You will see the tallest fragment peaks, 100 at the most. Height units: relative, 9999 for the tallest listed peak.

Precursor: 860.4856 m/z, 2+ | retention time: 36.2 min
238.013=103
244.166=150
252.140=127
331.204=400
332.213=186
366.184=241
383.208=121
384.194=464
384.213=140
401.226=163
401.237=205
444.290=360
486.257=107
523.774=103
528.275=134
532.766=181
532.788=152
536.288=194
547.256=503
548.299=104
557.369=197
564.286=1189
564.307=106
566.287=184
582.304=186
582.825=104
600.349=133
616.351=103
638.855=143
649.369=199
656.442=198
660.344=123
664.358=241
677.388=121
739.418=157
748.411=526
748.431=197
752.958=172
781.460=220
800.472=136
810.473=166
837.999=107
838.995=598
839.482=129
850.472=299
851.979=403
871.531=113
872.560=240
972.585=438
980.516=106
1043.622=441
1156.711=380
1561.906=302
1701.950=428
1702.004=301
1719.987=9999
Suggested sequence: [+57.0215]-TGGKYLATSQVLLSPK (confidence 0.65) or TGGK[+57.0215]YLATSQVLLSPK (confidence 0.10)
The doubt is over which residue is modified.
Peak identities (top candidate): 244.166 (y_2) | 331.204 (y_3) | 383.208 (b_4-H2O) | 384.194 (b_4-NH3) | 401.226 (b_4) | 444.290 (y_4) | 523.774 (b_10-H2O++) | 532.766 (b_10++) | 536.288 (a_5) | 547.256 (b_5-NH3) | 557.369 (y_5) | 564.286 (b_5) | 582.304 (b_11++) | 638.855 (b_12++) | 656.442 (y_6) | 660.344 (b_6-NH3) | 748.411 (b_7) | 752.958 (y_14++) | 781.460 (y_15++) | 851.979 (precursor-NH3++) | 871.531 (y_8) | 972.585 (y_9) | 1043.622 (y_10) | 1156.711 (y_11) | 1561.906 (y_15) | 1719.987 (precursor)

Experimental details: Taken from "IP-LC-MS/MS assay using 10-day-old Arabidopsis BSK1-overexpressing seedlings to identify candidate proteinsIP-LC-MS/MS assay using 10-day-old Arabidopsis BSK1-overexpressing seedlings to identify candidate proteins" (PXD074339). Species sampled: Arabidopsis thaliana. Proteins were proteolysed with trypsin. MS2 spectra: CID, acquired on timsTOF Pro.